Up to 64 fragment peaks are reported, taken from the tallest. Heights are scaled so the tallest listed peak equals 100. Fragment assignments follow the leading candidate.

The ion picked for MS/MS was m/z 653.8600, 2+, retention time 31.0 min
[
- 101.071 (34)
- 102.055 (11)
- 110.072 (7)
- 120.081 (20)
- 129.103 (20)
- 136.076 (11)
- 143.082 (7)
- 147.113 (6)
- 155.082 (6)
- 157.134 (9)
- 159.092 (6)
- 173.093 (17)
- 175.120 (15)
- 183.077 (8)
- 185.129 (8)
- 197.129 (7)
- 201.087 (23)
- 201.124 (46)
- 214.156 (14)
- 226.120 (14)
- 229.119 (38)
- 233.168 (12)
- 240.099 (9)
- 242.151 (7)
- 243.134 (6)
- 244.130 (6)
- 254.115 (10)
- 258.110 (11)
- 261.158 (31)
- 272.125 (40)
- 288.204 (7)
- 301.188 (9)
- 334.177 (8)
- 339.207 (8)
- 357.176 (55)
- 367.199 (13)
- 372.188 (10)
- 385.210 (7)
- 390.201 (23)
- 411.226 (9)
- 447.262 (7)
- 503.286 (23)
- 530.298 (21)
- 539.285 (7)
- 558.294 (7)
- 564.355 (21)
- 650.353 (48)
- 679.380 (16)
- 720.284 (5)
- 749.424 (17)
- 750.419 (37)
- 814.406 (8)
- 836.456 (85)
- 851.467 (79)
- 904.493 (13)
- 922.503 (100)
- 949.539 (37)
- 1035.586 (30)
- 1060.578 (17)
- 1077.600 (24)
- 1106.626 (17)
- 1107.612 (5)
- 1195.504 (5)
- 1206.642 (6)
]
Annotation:
y1 +R 175.120
y2 +L 288.204
y4 +YI 564.355
y5 +D 679.380
y6 +A 750.419
y7 +T 851.467
y8 +A 922.503
y9 +L 1035.586
y10 +A 1106.626
b2 +EA 201.087
b3 +A 272.125
b4 +L 385.210
y8-H2O 904.493
b2-H2O 183.077
b3-H2O 254.115
b4-H2O 367.199
b6-H2O 539.285
a1 102.055
a2 173.093
a3 244.130
Imm-Y 136.076
Sequences that fit:
#1 EAALATADYILR (very high)
Theoretical neutral mass: 1305.6929 Da
Explained intensity: 39%
Backbone bonds with an ion: 9 of 11
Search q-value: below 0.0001
Neutral mass: 1305.705 Da
Order taken from the database: E1-A2, Y9-I10
Looks chimeric with: VEQISVFLENK, charge 2, m/z 653.36; its peaks: y1 147.113, b2 229.119, y2 261.158, b3 357.176, y3 390.201, y4 503.286, y5 650.353, y6 749.424, y7 836.456, y8 949.539, y9 1077.600, y10 1206.642

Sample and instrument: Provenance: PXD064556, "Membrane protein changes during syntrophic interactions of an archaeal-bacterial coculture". Organisms in this study: Nitratidesulfovibrio vulgaris str. Hildenborough and Methanococcus maripaludis S2. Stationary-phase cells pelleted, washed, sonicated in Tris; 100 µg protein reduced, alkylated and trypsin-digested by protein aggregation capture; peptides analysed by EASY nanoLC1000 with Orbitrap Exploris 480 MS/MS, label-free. Conditions of this sample: material: whole cells; medium: CCMA medium, anaerobic, 37 °C; time: stationary phase. The sample was digested using trypsin. Fragmentation by HCD; spectra measured on Orbitrap Exploris 480.